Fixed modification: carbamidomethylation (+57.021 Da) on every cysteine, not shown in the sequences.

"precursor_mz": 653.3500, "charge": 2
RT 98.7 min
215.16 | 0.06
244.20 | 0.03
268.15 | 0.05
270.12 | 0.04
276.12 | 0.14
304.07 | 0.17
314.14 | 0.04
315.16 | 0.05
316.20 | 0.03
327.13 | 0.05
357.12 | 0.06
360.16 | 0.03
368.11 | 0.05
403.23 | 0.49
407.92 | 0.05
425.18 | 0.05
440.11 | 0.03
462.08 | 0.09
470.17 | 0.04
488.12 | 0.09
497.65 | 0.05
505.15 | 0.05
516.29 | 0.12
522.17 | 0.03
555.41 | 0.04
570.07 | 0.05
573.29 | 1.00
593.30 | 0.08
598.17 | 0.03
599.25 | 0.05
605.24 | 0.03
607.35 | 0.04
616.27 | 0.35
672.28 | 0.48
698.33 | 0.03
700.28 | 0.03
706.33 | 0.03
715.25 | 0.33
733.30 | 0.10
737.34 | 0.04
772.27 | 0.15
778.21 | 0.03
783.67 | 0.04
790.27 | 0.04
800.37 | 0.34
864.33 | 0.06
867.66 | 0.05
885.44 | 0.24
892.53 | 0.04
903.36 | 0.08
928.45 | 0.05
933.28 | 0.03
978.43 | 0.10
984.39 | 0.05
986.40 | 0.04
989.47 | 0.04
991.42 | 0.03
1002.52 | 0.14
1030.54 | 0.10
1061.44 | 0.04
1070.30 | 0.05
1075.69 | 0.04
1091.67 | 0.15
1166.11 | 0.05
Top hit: ETFQQVGLVER [0.99]
Modified residues: none; Elemental formula: C57H92N16O19; Matched intensity: 65%; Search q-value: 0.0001; Source protein: RNA recognition motif family protein (CGC20_15575, A0A3Q8IF50); Precursor neutral mass: 1304.685 Da; Order taken from the database: E1-T2, E10-R11
Identified fragments: 304.07 [y2]; 360.16 [b3-H2O]; 403.23 [y3]; 488.12 [b4-H2O]; 516.29 [y4]; 573.29 [y5]; 616.27 [b5-H2O]; 672.28 [y6]; 715.25 [b6-H2O]; 733.30 [b6]; 772.27 [b7-H2O]; 790.27 [b7]; 800.37 [y7]; 885.44 [b8-H2O]; 903.36 [b8]; 928.45 [y8]; 984.39 [b9-H2O]; 1002.52 [b9]; 1075.69 [y9]

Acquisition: The sample is from Leishmania donovani. Deep proteome profiling of Leishmania donovani HU3 promastigotes used for proteogenomic re-annotation of the genome, including new protein-coding genes, N-terminal extensions and post-translational modifications. A single cultured sample was digested by different procedures (S-Trap or in-gel, trypsin or chymotrypsin) and analysed by LC-MS/MS; there are no experimental groups. Mid-log promastigotes lysed in SDS/urea buffer; S-Trap trypsin digestion or short-run SDS-PAGE in-gel digestion with trypsin or chymotrypsin; C18 desalting; nanoLC (180 min gradient, C18) on LTQ-Orbitrap Velos Pro, top-20 DDA with dynamic exclusion. The sample: strain: HU3; material: promastigote cells; time: mid-logarithmic growth phase; medium: RPMI with 10% fetal bovine serum and hemin. The peptides come from proteins digested with trypsin. MS used: LTQ Orbitrap Velos. MS2 resolution: low (0.5 m/z tolerance).